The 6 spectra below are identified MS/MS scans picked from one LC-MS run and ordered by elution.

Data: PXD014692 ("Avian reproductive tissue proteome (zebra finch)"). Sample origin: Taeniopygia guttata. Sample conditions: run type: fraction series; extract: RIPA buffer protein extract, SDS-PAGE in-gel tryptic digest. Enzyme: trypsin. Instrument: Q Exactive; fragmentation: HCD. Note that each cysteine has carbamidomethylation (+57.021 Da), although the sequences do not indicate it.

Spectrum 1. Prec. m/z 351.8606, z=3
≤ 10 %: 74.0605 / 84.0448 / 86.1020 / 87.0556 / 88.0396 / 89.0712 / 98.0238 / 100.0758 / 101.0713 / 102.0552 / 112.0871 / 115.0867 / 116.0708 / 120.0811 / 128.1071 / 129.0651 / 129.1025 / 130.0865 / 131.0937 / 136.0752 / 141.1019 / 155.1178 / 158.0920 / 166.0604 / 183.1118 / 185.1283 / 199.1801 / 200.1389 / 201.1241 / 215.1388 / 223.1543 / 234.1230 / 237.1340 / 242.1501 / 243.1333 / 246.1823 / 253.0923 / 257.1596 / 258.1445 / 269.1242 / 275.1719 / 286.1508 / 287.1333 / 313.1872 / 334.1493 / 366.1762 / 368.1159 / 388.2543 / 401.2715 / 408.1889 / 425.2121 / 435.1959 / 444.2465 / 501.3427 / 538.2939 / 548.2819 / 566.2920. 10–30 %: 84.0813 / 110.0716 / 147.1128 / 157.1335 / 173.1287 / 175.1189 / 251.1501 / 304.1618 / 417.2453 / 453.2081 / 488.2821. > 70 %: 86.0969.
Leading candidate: LHDSLALER (prob. 99%)
Precursor error: -1.4 ppm
Intensity explained: 72%
Backbone bonds with an ion: 7 of 8
Protein match: Signal peptidase complex subunit 2 (A0A674GBN7)
Identified fragments:
- immonium L/I, 86.0969
- y3+, 417.2453
- int(SL-CO), 173.1287
- y1+, 175.1189
- y2+, 304.1618
- immonium H, 110.0716
- y4+, 488.2821
- int(LA-CO), 157.1335
- b2+, 251.1501
- b4+, 453.2081
- immonium E-H2O, 84.0448
- int(SL), 201.1241
- b3+, 366.1762
- int(LA), 185.1283
- b5+, 566.2920
- b4-H2O+, 435.1959
- a5+, 538.2939
- y2-NH3+, 287.1333
- a4+, 425.2121
- y1-NH3+, 158.0920
- b5-H2O+, 548.2819
- y2-H2O+, 286.1508
- immonium E, 102.0552
- int(SL-H2O), 183.1118
- immonium D, 88.0396
- immonium R-NH3, 112.0871
- int(HD), 253.0923
- int(LE-CO), 215.1388
- a2+, 223.1543
- int(LE), 243.1333

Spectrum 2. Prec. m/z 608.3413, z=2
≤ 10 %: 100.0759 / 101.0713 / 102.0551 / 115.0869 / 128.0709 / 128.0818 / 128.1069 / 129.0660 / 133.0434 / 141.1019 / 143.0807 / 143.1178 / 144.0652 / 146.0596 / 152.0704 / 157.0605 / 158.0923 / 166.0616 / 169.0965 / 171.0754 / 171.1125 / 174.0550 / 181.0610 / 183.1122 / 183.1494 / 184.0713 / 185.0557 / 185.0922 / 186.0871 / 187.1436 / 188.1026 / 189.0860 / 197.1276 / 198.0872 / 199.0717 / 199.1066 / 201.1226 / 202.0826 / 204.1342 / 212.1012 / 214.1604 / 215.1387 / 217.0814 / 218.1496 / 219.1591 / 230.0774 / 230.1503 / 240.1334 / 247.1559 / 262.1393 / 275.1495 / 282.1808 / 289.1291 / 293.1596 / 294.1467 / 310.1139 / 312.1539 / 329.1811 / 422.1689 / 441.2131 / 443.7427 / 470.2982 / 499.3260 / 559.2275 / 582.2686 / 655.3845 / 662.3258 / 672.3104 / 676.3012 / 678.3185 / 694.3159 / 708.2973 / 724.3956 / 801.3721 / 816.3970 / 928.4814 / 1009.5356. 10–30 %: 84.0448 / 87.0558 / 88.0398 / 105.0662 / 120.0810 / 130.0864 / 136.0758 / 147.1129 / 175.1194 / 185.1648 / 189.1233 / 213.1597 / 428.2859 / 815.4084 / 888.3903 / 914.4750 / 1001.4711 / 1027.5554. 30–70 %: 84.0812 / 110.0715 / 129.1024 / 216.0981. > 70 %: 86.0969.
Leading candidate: IKEVGGACVLVA (prob. 90%)
Precursor error: -1.0 ppm
Intensity explained: 29%
Backbone bonds with an ion: 5 of 11
Protein match: Large ribosomal subunit protein uL15 (B5G0Y3)
Identified fragments:
- immonium L/I, 86.0969
- immonium K-NH3, 84.0812
- b9+, 914.4750
- y2+, 189.1233
- b10+, 1027.5554
- b8+, 815.4084
- immonium E-H2O, 84.0448
- immonium C(cam), 133.0434
- immonium E, 102.0551
- int(GGA), 186.0871
- y2-H2O+, 171.1125
- b4+, 470.2982
- b7+, 655.3845

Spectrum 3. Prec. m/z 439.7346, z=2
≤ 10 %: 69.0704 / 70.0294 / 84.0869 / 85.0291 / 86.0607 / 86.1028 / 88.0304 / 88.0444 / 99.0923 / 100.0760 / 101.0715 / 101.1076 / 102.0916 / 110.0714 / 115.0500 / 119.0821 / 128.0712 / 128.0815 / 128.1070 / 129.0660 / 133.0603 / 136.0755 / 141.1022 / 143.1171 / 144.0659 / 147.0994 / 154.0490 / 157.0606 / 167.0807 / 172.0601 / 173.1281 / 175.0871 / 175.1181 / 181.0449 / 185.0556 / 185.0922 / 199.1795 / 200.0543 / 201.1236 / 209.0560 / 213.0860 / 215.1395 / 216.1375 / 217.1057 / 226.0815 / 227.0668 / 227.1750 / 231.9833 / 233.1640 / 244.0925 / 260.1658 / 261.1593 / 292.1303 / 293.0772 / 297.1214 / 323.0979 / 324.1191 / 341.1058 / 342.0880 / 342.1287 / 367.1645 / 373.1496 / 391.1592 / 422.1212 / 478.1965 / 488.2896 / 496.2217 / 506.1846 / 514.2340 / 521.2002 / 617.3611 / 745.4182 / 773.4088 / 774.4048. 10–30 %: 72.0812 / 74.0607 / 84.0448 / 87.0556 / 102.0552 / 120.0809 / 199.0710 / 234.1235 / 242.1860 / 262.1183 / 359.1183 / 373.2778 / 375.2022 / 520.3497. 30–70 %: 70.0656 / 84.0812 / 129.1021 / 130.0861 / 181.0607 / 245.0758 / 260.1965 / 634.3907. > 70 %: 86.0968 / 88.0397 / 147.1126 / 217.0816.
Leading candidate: DENFILK (prob. 99%)
Precursor error: +0.1 ppm
Intensity explained: 75%
Backbone bonds with an ion: 5 of 6
Identified fragments:
- immonium L/I, 86.0968
- a2+, 217.0816
- y1+, 147.1126
- a1+, 88.0397
- y2+, 260.1965
- immonium K-NH3, 84.0812
- y1-NH3+, 130.0861
- y1-H2O+, 129.1021
- b2+, 245.0758
- y5+, 634.3907
- immonium F, 120.0809
- immonium E, 102.0552
- int(NF), 262.1183
- int(NFI), 375.2022
- immonium E-H2O, 84.0448
- immonium N, 87.0556
- y4+, 520.3497
- y3+, 373.2778
- int(NF-CO), 234.1235
- b3+, 359.1183
- y2-H2O+, 242.1860
- int(EN-H2O), 226.0815
- int(FI), 261.1593
- int(IL), 227.1750
- int(FI-CO), 233.1640
- b4+, 506.1846
- int(IL-CO), 199.1795
- y5-NH3+, 617.3611
- int(EN), 244.0925
- b2-H2O+, 227.0668
- int(ENF-H2O), 373.1496
- immonium K, 101.1076
- int(ENF), 391.1592
- b3-H2O+, 341.1058
- y6-H2O+, 745.4182
- b3-NH3+, 342.0880

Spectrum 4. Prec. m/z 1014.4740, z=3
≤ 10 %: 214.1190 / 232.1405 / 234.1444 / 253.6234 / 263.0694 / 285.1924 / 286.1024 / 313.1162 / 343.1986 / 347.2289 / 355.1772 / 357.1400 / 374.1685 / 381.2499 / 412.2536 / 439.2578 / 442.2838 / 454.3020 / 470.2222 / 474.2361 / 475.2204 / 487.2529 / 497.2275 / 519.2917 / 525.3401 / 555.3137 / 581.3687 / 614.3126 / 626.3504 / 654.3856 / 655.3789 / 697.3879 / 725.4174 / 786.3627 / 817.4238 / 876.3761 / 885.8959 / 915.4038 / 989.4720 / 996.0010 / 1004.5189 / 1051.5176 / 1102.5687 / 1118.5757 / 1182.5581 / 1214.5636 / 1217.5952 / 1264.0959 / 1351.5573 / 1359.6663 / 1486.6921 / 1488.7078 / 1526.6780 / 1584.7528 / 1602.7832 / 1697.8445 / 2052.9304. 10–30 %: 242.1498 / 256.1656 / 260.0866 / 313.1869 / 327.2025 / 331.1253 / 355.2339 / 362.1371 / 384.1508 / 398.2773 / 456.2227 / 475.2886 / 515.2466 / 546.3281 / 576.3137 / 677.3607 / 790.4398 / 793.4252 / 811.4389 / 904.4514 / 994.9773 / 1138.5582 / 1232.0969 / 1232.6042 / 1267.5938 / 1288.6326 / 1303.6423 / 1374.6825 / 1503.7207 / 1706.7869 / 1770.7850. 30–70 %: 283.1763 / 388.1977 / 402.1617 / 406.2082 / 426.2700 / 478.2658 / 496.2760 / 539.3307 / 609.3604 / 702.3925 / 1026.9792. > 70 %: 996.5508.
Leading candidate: SGDAAIVDM[+15.9949]IPGKPM[+15.9949]CVESFSDYPPLGR (prob. 99%)
Precursor error: +0.7 ppm
Intensity explained: 36%
Backbone bonds with an ion: 16 of 27
Protein match: Elongation factor 1-alpha (EEF1A1, A0A674HHW8)
Identified fragments:
- b5+, 402.1617
- y6+, 702.3925
- int(PGK), 283.1763
- y5+, 539.3307
- y18++, 1026.9792
- b6+, 515.2466
- b5-H2O+, 384.1508
- y15+, 1770.7850
- b3+, 260.0866
- y15-CH4SO+, 1706.7869
- b4+, 331.1253
- y18-CH4SO++, 994.9773
- y10+, 1138.5582
- y8+, 904.4514
- y11+, 1267.5938
- int(AAIV), 355.2339
- int(AAI), 256.1656
- int(VDM[+15.9949]), 362.1371
- y22++, 1264.0959
- b4-H2O+, 313.1162
- a6+, 487.2529
- y21++, 1214.5636
- b9+, 876.3761
- y9+, 1051.5176
- b7+, 614.3126
- a5+, 374.1685
- int(IVDM[+15.9949]), 475.2204
- y18+, 2052.9304
- b10+, 989.4720
- y21-CH4SO++, 1182.5581
- y2+, 232.1405
- y7+, 817.4238
- y15++, 885.8959

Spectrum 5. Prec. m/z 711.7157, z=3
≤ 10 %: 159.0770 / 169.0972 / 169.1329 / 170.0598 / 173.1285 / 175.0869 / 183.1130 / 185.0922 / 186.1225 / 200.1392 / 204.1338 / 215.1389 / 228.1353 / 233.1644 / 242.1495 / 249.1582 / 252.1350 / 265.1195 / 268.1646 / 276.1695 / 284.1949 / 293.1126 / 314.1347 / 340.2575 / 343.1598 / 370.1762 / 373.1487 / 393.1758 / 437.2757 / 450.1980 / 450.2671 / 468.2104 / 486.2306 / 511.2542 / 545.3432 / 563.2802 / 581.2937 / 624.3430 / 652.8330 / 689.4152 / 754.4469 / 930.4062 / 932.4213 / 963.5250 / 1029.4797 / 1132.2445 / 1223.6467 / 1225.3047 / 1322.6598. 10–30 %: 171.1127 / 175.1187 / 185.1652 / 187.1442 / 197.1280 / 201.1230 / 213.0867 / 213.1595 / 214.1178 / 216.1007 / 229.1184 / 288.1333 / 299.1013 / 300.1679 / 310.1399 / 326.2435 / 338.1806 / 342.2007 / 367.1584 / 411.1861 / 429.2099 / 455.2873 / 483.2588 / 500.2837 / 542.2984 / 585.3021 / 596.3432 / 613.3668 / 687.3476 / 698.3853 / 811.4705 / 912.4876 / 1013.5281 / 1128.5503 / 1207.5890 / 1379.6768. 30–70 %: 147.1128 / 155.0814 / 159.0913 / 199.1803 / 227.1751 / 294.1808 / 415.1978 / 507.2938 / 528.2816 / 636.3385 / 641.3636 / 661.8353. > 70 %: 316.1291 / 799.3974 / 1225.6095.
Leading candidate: WEVLIIGPPDTLYEGGVFK (prob. 99%)
Precursor error: +2.8 ppm
Intensity explained: 77%
Backbone bonds with an ion: 17 of 18
Protein match: Ubiquitin-conjugating enzyme E2 G1 (UBE2G1, A0A674HMX0)
Identified fragments:
- y11+, 1225.6095
- y7+, 799.3974
- b2+, 316.1291
- b3+, 415.1978
- immonium W, 159.0913
- b4+, 528.2816
- y5+, 507.2938
- b5+, 641.3636
- y12++, 661.8353
- y2+, 294.1808
- int(GP), 155.0814
- y6+, 636.3385
- int(LI-CO), 199.1803
- int(LI), 227.1751
- y1+, 147.1128
- y8+, 912.4876
- y9+, 1013.5281
- int(VL), 213.1595
- int(PPD), 310.1399
- y10+, 1128.5503
- int(EVL), 342.2007
- a2+, 288.1333
- int(EVLI), 455.2873
- int(VL-CO), 185.1652
- y11-H2O+, 1207.5890
- int(IG), 171.1127
- int(GPPD), 367.1584
- int(TL-CO), 187.1442
- b7+, 811.4705
- int(GGV), 214.1178
- int(EV-CO), 201.1230
- int(PD), 213.0867
- int(VLI), 326.2435
- int(PPDT), 411.1861
- a5+, 613.3668
- a4+, 500.2837
- y13+, 1379.6768
- int(EV), 229.1184
- y3++, 197.1280
- b6+, 754.4469
- int(PDT), 314.1347
- int(IGP), 268.1646
- y12+, 1322.6598
- int(LII), 340.2575
- y12-H2O++, 652.8330
- y4+, 450.2671
- int(TL), 215.1389
- int(YE), 293.1126
- y2-H2O+, 276.1695
- int(IIG), 284.1949
- int(EGGV), 343.1598
- int(PD-CO), 185.0922
- int(YE-CO), 265.1195
- int(GPP), 252.1350

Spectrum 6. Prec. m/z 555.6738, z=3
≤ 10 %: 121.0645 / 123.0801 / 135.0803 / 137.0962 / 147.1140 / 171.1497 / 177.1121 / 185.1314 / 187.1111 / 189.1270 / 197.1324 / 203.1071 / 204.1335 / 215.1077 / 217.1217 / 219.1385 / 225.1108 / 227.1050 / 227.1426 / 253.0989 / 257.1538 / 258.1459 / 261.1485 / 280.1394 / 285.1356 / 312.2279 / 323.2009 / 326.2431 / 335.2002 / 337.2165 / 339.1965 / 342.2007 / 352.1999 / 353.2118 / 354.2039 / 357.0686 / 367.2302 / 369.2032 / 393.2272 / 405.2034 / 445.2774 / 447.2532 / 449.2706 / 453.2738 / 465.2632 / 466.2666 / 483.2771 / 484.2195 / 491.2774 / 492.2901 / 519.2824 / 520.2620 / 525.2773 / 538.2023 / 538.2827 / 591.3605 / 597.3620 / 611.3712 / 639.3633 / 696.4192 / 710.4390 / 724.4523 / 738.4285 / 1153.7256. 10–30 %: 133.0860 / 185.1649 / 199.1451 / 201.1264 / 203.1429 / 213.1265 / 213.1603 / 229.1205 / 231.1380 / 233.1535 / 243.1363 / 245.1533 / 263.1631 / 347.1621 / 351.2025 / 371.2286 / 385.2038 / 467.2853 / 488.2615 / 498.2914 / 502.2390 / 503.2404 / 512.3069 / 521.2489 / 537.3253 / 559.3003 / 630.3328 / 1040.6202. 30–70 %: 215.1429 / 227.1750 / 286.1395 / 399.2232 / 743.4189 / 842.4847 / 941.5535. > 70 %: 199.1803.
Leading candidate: LLGDILVVVLAAHFGK (prob. 99%)
Precursor error: -1.8 ppm
Intensity explained: 44%
Backbone bonds with an ion: 13 of 15
Identified fragments:
- a2+, 199.1803
- int(LGD), 286.1395
- y9+, 941.5535
- b4+, 399.2232
- y7+, 743.4189
- b2+, 227.1750
- y8+, 842.4847
- y6+, 630.3328
- y10+, 1040.6202
- y4+, 488.2615
- y5+, 559.3003
- y3+, 351.2025
- a4+, 371.2286
- b5+, 512.3069
- int(ILV), 326.2431
- y2+, 204.1335
- int(AAH), 280.1394
- b7+, 724.4523
- y1+, 147.1140
- int(LVV), 312.2279
- int(DIL), 342.2007
- y2-NH3+, 187.1111